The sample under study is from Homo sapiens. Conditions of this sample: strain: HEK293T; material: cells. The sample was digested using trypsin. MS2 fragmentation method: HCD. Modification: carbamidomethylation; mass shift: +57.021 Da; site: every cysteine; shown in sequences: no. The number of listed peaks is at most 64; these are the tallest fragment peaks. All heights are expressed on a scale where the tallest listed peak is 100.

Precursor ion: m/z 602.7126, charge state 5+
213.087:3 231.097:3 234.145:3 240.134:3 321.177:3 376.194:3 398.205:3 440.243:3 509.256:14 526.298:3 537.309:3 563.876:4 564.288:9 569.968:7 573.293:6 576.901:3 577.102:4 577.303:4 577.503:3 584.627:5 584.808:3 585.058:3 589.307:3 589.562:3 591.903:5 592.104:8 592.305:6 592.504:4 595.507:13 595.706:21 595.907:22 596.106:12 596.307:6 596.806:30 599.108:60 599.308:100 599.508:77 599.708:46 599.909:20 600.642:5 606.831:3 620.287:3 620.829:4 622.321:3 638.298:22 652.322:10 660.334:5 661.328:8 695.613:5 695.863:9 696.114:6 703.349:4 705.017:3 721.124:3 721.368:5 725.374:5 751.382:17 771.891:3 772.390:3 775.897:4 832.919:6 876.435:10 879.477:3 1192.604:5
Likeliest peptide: ETGKKIGSTENISNTKEPSEKLESTSSK
Posterior probability: 0.99
Modified residues: none; Molecular formula: C124H213N35O51; Monoisotopic mass: 3008.5150 Da; Error: +3.9 ppm; Explained intensity: 77%; Backbone bonds with an ion: 17 of 27; Protein: E3 ubiquitin-protein ligase RBBP6 (RBBP6, Q7Z6E9); Organism: Homo sapiens; Observed mass: 3008.527 Da; Residues the ladder does not order: G3-T9, P18-E20, S24-T25, S27-K28
Interpreted peaks:
| m/z | ion |
|---|---|
| 599.308 | parent-NH3^5 |
| 599.508 | parent-NH3^5+i |
| 599.108 | parent-H2O^5 |
| 599.708 | parent-NH3^5+2i |
| 596.806 | y11^2 |
| 638.298 | y6 |
| 599.909 | parent-NH3^5+3i |
| 751.382 | y7 |
| 509.256 | y5 |
| 652.322 | y12-H2O^2 |
| 876.435 | y16^2 |
| 564.288 | b11-H2O^2 |
| 661.328 | y12^2 |
| 573.293 | b11^2 |
| 832.919 | y15^2 |
| 584.627 | y16^3 |
| 725.374 | y13^2 |
| 1192.604 | y11 |
| 660.334 | y18^3 |
| 721.368 | b14-H2O^2 |
| 577.102 | y27^5+i |
| 620.829 | b12-H2O^2 |
| 703.349 | y19^3 |
| 775.897 | y14^2 |
| 577.303 | y27^5+2i |
| 622.321 | y17^3 |
| 398.205 | y11^3 |
| 879.477 | y8 |
| 772.390 | b15-NH3^2 |
| 576.901 | y27^5 |
| 440.243 | y8^2 |
| 321.177 | y3 |
| 771.891 | b15-H2O^2 |
| 234.145 | y2 |
| 231.097 | b2 |
| 376.194 | y7^2 |
| 620.287 | y6-H2O |
| 213.087 | b2-H2O |
| 526.298 | b5-H2O |
| 577.503 | y27^5+3i |